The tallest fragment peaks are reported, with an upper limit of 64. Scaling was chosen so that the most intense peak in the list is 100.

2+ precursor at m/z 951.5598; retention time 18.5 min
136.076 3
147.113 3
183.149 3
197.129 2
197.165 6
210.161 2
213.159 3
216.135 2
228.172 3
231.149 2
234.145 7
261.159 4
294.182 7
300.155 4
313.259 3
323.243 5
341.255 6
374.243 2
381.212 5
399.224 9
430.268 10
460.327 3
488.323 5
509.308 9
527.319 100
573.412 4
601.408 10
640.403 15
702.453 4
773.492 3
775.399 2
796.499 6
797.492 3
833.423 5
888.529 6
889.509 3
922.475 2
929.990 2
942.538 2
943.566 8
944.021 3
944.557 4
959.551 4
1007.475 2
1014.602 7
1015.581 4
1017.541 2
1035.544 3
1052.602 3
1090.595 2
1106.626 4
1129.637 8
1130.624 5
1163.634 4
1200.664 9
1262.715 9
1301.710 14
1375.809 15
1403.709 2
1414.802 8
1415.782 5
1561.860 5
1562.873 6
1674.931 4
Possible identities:
* KVIFLTADAFGVLPPVSK [confident, 99%]
Mods: none
Elemental formula: C92H148N20O23
Matched intensity: 80%
Bonds covered: 15 of 17
Precursor neutral mass: 1901.105 Da
Assigned peaks:
136.076 3 unassigned
147.113 3 y1
183.149 3 unassigned
197.129 2 int(PV)
197.165 6 unassigned
210.161 2 b2-H2O
213.159 3 int(VI)
216.135 2 y2-H2O
228.172 3 b2
231.149 2 unassigned
234.145 7 y2
261.159 4 int(IF)
294.182 7 int(PPV)
300.155 4 unassigned
313.259 3 a3
323.243 5 b3-H2O
341.255 6 b3
374.243 2 int(IFL)
381.212 5 int(PPVS)
399.224 9 unassigned
430.268 10 y4
460.327 3 a4
488.323 5 b4
509.308 9 y5-H2O
527.319 100 y5
573.412 4 a5
601.408 10 b5
640.403 15 y6
702.453 4 b6
773.492 3 b7
775.399 2 unassigned
796.499 6 y8
797.492 3 unassigned
833.423 5 unassigned
888.529 6 b8
889.509 3 unassigned
922.475 2 unassigned
929.990 2 unassigned
942.538 2 unassigned
943.566 8 y9
944.021 3 unassigned
944.557 4 unassigned
959.551 4 b9
1007.475 2 unassigned
1014.602 7 y10
1015.581 4 unassigned
1017.541 2 unassigned
1035.544 3 unassigned
1052.602 3 unassigned
1090.595 2 unassigned
1106.626 4 b10
1129.637 8 y11
1130.624 5 unassigned
1163.634 4 b11
1200.664 9 y12
1262.715 9 b12
1301.710 14 y13
1375.809 15 b13
1403.709 2 unassigned
1414.802 8 y14
1415.782 5 unassigned
1561.860 5 y15
1562.873 6 y15 isotope
1674.931 4 y16

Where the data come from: Environmental isolates cultivated from high-altitude Andean lakes were identified by tandem mass spectrometry proteotyping and compared with 16S rRNA gene sequencing. This dataset holds the shotgun proteome of isolate SS13, a potential new genus related to Chromatiaceae/Alteromonadaceae, searched against a Rheinheimera pan-proteome and its own genome-derived database. Sample details: organism: unclassified Chromatiaceae bacterium; strain: isolate SS13; material: cells. The peptides result from digestion with trypsin. Acquisition was done on Q Exactive HF.